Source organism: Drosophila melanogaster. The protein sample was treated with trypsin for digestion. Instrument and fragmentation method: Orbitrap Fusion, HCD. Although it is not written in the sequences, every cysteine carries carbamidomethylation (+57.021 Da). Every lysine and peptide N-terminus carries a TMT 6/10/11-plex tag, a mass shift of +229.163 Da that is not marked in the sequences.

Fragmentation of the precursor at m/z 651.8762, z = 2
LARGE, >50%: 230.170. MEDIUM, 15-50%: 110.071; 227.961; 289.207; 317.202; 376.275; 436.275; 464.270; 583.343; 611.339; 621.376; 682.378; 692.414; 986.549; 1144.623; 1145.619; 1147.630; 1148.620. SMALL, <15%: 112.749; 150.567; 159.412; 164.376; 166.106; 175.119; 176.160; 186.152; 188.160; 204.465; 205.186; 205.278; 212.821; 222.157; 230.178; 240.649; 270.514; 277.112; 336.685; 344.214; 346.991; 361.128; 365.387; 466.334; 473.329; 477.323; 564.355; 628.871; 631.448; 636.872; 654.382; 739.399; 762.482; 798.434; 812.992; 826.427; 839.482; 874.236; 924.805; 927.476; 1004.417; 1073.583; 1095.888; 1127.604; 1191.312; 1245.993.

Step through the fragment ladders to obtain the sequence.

For the precursor at m/z 651.8762 in charge state 2+, the neutral mass is 1301.738 Da.

The y series is read from the C-terminus and starts from water plus a proton (19.018):
y1 376.275: +357.257 = K(+229.16)
y2 477.323: +101.048 = T
y3 564.355: +87.032 = S
y4 621.376: +57.021 = G
y5 692.414: +71.038 = A
y6 839.482: +147.068 = F
y7 986.549: +147.067 = F
Mass difference, last y ion to MH+: 316.20 = S with the terminal +229.16

From the N-terminus, the b series, with one proton (1.007) as its origin:
b1 317.202: +316.195 = S with the terminal +229.16
b2 464.270: +147.068 = F
b3 611.339: +147.069 = F
b4 682.378: +71.039 = A
b5 739.399: +57.021 = G
b6 826.427: +87.028 = S
b7 927.476: +101.049 = T
Difference between MH+ less water and the last b ion: 357.26 = K(+229.16)

Peptide: SFFAGSTK | calculated mass: 1301.739 Da.

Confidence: 0.99
Fragment annotation:
| m/z | ion |
|---|---|
| 230.17 | intact tag |
| 289.21 | a1 |
| 317.20 | b1 |
| 376.28 | y1 |
| 436.28 | a2 |
| 464.27 | b2 |
| 477.32 | y2 |
| 564.36 | y3 |
| 583.34 | a3 |
| 611.34 | b3 |
| 621.38 | y4 |
| 654.38 | a4 |
| 682.38 | b4 |
| 692.41 | y5 |
| 739.40 | b5 |
| 798.43 | a6 |
| 826.43 | b6 |
| 839.48 | y6 |
| 927.48 | b7 |
| 986.55 | y7 |